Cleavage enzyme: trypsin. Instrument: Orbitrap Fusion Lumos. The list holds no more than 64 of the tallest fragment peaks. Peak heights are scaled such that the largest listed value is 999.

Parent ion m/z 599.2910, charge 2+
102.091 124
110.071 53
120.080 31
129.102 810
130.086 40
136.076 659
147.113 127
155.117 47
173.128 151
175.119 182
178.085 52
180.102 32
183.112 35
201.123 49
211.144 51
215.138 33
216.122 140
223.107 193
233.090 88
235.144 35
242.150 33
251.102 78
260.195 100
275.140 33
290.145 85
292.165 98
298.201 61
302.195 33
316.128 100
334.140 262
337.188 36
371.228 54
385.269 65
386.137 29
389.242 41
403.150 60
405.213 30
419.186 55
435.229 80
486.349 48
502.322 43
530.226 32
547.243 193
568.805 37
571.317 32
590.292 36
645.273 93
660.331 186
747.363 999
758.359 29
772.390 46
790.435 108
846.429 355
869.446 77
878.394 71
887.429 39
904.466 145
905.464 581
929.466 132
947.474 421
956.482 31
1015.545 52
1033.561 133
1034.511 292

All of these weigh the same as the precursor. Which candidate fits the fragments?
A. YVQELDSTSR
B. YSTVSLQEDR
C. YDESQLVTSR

B fits best. Matched ions (b and y): 2 for A, 10 for B and 3 for C.

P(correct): 99%
Identified fragments: y1 175.12 | y2 290.15 | y3 419.19 | y4 547.24 | y5 660.33 | y6 747.36 | y7 846.43 | y8 947.47 | y9 1034.51 | b2 251.10 | y4-NH3 530.23 | y8-H2O 929.47 | b2-H2O 233.09 | b3-H2O 334.14 | a2 223.11 | parent-H2O^2 590.29 | internal-TV-CO 173.13 | internal-TV-H2O 183.11 | internal-TV 201.12 | internal-LQ 242.15 | imm Y 136.08